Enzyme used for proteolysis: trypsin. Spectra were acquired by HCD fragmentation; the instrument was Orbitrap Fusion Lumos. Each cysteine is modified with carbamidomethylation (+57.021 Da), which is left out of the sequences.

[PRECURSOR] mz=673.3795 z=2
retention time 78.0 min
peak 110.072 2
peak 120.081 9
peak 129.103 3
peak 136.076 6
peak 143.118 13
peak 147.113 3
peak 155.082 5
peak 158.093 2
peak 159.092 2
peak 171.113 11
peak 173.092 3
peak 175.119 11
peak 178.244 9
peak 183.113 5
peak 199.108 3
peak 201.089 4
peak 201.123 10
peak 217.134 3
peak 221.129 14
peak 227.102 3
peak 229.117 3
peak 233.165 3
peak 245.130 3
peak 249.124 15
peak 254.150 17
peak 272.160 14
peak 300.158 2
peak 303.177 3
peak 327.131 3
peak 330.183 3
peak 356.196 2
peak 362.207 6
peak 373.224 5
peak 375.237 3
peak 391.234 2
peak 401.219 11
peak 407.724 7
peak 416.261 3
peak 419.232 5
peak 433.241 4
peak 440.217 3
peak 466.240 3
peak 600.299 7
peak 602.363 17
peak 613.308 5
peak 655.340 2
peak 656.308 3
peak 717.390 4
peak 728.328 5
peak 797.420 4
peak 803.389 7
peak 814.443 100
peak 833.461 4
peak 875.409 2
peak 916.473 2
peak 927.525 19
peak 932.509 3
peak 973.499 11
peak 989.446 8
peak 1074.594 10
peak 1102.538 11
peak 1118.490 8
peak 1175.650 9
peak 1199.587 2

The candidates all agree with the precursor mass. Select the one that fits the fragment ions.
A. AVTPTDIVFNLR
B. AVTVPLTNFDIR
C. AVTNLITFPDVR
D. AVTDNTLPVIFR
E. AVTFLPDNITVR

E.

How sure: secure, 99%
Peak identities: {"y(7)": 814.443, "y(8)": 927.525, "y(5)": 602.363, "b(3)-H2O": 254.150, "internal-TF": 249.124, "internal-TF-CO": 221.129, "b(3)": 272.160, "a(2)": 143.118, "b(2)": 171.113, "y(1)": 175.119, "b(4)-H2O": 401.219, "internal-VT": 201.123, "y(9)": 1074.594, "y(10)": 1175.650, "imm(F)": 120.081, "y(7)++": 407.724, "internal-TFL": 362.207, "internal-VT-H2O": 183.113, "b(4)": 419.232, "y(7)-NH3": 797.420, "y(6)": 717.390, "internal-PDN": 327.131, "internal-LPDN": 440.217, "y(3)": 375.237, "y(1)-NH3": 158.093, "a(4)": 391.234}